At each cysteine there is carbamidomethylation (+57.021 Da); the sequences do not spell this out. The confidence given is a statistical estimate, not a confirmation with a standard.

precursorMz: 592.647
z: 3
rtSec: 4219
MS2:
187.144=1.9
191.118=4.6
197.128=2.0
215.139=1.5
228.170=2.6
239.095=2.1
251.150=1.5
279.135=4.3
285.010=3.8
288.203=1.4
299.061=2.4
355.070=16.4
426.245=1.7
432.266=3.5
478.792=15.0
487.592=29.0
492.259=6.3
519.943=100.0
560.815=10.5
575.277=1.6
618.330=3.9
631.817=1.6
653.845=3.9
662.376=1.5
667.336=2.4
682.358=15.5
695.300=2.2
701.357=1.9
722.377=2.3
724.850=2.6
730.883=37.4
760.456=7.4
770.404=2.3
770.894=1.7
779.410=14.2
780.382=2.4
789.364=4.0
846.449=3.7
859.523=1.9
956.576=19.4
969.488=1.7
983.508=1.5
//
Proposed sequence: AFPPGADGAELAPRPGPR (90%)
Molecular formula: C79H122N24O23; Monoisotopic mass: 1774.9115 Da; Intensity explained: 67%; From protein: Coiled-coil domain-containing protein 117 (CCDC117, Q8IWD4); Residues: 31-48; Observed mass: 1774.919 Da
Matched peaks:
426.245  y4
432.266  y8^2+
560.815  y11^2+
618.330  y12^2+
653.845  y13^2+
682.358  y14^2+
730.883  y15^2+
487.592  y15^3+
779.410  y16^2+
519.943  y16^3+
662.376  y6-NH3
722.377  y15-NH3^2+
770.404  y16-H2O^2+
770.894  y16-NH3^2+
667.336  b14-NH3^2+
191.118  a2

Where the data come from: Sample species: Homo sapiens. Sample details: run type: fraction series; material: cell lysate tryptic digest; method: 2D SCX-RP UHPLC-MS/MS, long gradients; fraction: SCX 100 mM salt step. Proteins were cut into peptides with trypsin. Frag. method: HCD.